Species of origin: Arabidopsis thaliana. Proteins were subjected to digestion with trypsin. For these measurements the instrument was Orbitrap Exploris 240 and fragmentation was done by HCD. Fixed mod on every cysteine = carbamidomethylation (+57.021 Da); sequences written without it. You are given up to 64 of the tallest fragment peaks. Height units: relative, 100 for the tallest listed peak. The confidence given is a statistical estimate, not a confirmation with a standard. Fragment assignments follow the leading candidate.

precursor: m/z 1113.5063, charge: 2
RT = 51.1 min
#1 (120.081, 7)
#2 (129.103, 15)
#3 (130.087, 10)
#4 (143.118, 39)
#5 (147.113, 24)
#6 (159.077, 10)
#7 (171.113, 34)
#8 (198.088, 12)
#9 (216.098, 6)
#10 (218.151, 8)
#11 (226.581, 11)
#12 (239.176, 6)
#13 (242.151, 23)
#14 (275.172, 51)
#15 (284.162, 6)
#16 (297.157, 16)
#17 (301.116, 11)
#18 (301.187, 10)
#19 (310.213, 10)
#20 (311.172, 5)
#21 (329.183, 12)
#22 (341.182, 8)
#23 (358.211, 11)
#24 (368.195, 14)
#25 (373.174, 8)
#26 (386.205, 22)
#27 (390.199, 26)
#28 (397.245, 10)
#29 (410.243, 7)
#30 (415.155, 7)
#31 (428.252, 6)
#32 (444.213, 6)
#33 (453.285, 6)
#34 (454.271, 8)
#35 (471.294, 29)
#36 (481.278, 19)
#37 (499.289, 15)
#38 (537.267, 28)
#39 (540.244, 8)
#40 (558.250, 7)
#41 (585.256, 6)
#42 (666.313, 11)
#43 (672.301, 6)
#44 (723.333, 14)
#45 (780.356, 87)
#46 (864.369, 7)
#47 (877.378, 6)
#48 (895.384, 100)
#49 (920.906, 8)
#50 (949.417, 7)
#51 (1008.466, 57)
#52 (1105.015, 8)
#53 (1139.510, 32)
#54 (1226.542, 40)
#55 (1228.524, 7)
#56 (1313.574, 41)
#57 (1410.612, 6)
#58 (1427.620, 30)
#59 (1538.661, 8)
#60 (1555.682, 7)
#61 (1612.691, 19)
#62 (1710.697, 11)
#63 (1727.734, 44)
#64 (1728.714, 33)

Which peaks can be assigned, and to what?
147.113 y1+, 218.151 y2+, 275.172 y3+, 390.199 y4+, 537.267 y5+, 666.313 y6+, 723.333 y7+, 780.356 y8+, 895.384 y9+, 1008.466 y10+, 1139.510 y11+, 1226.542 y12+, 1313.574 y13+, 1427.620 y14+, 1555.682 y15+, 1612.691 y16+, 1727.734 y17+, 864.369 y17++, 920.906 y18++, 949.417 y19++, 171.113 b2+, 242.151 b3+, 329.183 b4+, 386.205 b5+, 499.289 b6+, 129.103 y1-H2O+, 130.087 y1-NH3+, 373.174 y4-NH3+, 877.378 y9-H2O+, 1538.661 y15-NH3+, 1710.697 y17-NH3+, 311.172 b4-H2O+, 368.195 b5-H2O+, 481.278 b6-H2O+, 143.118 a2+, 301.187 a4+, 358.211 a5+, 471.294 a6+, 159.077 int(AS), 198.088 int(ASG-H2O), 216.098 int(ASG), 301.116 int(N(deam)GQ), 120.081 imm(F)

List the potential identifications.
GLASGLN(deam)GQNSSMIDGGEFDGAK [near certain, 99%]